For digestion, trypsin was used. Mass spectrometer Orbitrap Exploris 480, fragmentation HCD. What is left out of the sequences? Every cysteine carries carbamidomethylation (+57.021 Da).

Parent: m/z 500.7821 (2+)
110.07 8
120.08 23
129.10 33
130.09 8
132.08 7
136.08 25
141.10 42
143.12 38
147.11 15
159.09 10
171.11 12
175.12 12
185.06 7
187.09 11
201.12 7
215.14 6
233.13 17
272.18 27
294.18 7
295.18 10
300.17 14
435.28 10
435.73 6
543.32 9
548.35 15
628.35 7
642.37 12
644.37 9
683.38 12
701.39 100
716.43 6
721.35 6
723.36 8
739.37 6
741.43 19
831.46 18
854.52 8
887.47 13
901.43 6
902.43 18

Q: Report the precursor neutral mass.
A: 999.550 Da, calculated as (m/z − 1.00728) × 2.

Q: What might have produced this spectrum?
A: LWGTGTPLR (prob. 0.99)

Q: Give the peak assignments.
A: 701.39 is y7, 272.18 is a2, 300.17 is b2, 887.47 is y8, 175.12 is y1, 683.38 is y7-H2O, 159.09 is imm(W), 644.37 is y6, 543.32 is y5, 435.73 is y8-NH3++

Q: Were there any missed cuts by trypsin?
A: Missed sites: 0.

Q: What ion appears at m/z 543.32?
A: What appears at m/z 543.32 is y5, namely the last 5 residues (GTPLR), charge 1+.

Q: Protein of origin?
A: GDP-L-fucose synthase (fcl, Q8A8E2, Bacteroides thetaiotaomicron), residues 240 to 248 (shared; other genes: 2).